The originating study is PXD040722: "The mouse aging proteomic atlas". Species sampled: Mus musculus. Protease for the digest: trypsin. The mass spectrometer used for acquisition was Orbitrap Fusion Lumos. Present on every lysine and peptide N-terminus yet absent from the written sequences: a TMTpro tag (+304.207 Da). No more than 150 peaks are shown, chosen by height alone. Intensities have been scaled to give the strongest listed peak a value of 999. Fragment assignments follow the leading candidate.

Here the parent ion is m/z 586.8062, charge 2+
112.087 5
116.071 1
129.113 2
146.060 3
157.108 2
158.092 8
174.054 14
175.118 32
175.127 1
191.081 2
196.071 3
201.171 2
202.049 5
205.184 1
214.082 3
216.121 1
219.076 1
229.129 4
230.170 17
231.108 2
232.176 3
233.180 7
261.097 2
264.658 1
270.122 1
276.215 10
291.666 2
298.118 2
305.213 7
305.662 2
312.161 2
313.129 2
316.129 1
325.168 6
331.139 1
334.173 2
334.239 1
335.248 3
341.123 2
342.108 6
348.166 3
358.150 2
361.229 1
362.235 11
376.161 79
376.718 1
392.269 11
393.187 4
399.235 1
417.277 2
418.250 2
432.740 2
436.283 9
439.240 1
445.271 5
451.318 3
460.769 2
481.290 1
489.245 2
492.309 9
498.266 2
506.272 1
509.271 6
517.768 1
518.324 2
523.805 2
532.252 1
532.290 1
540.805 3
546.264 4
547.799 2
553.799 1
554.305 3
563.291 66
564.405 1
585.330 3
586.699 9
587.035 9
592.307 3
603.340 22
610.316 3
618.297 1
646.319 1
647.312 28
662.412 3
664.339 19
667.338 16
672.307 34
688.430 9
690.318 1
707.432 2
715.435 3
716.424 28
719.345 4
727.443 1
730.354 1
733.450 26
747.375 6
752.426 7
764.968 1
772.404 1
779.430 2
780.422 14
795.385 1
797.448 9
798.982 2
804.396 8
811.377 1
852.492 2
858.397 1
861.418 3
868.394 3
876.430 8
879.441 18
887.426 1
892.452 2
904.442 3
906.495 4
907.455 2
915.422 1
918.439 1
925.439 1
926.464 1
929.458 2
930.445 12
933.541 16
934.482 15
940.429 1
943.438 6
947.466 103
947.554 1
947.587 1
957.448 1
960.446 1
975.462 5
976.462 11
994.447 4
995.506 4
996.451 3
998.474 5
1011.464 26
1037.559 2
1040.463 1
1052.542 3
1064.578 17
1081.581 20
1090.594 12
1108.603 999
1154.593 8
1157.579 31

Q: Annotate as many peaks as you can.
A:
ion	m/z
imm. R-NH3	112.09
imm. R	129.11
y1-H2O	157.11
y1-NH3	158.09
y1	175.12
cleaved tag	305.21
a1	334.24
b1	362.24
y2-NH3	376.16
y2	393.19
b2-CH4SO	445.27
y3-NH3	489.25
y3	506.27
b2	509.27
y4-NH3	546.26
y4	563.29
b3-H2O	592.31
b4-CH4SO	603.34
b3	610.32
y5-NH3	647.31
y5	664.34
b4	667.34
b5-CH4SO	716.42
y6-CH4SO	747.38
a5	752.43
b5	780.42
y6	811.38

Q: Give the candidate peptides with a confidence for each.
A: GM(+15.99)TGIW(+31.99)R
Posterior probability: 90%

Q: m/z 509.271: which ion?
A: That's b2 at m/z 509.271, in other words the first 2 residues (GM), charge 1+.

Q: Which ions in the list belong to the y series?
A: y1, y2, y3, y4, y5 and y6.

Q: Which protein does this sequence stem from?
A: Chloride intracellular channel protein 4 (Clic4, Q9QYB1), residues 213 to 219.